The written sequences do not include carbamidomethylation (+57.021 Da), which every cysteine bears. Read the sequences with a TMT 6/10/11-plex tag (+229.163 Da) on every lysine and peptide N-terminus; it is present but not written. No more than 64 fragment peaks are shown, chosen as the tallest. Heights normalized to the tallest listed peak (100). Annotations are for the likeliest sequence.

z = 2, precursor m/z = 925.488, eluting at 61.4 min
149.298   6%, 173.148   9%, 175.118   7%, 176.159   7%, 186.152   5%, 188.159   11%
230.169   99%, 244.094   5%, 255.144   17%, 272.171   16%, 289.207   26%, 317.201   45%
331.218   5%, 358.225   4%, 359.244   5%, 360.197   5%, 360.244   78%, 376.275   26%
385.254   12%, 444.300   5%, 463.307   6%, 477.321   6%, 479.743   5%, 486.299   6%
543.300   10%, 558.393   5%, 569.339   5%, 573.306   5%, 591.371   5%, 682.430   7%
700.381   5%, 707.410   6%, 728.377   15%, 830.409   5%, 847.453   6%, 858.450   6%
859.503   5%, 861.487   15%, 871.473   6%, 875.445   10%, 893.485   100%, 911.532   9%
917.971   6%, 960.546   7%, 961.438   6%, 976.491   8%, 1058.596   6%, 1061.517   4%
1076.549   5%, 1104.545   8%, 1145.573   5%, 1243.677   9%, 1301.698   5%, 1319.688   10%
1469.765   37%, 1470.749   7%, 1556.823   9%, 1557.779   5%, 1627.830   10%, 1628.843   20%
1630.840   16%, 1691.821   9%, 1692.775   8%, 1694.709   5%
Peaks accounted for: 175.118 [y1 +R]; 272.171 [y2 +P]; 385.254 [y3 +L]; 486.299 [y4 +T]; 317.201 [b1 +S]; 543.300 [b3 +PE]; 728.377 [b5 +GQ]; 875.445 [b6 +F]; 976.491 [b7 +T]; 1104.545 [b8 +Q]; 255.144 [y2-NH3]; 569.339 [y5-CH4SO]; 911.532 [y8-CH4SO]; 1058.596 [y9-CH4SO]; 1243.677 [y11-CH4SO]; 1469.765 [y13-CH4SO]; 289.207 [a1]; 700.381 [a5]; 847.453 [a6]; 1076.549 [a8]; 893.485 [precursor-CH4SO++]; 230.169 [tag ion]
Putative peptide: SPEGQFTQLM[Oxidation]TLPR, confident, 99%
Formula: C78[13C]4H133N20[15N]O25S | Cleavages seen: 10 of 13 | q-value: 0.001 | Protein: Phosphatidate cytidylyltransferase, mitochondrial (Tamm41, Q3TUH1) | Organism: Mus musculus | Observed mass: 1848.961 Da

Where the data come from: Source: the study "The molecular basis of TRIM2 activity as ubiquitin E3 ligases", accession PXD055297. Species listed for the study: Homo sapiens and Mus musculus. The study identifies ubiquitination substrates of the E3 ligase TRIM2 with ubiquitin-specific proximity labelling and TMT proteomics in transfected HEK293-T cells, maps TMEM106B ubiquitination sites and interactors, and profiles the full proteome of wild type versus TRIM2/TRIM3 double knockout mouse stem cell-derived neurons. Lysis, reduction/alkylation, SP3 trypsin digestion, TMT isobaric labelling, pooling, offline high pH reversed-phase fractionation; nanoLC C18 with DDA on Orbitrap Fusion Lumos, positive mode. Recorded for this sample: method: TMT isobaric labelling, high pH reversed-phase fractionation, nanoLC-MS/MS DDA; fraction: fraction 10. Proteins were digested with trypsin. The method of fragmentation was HCD.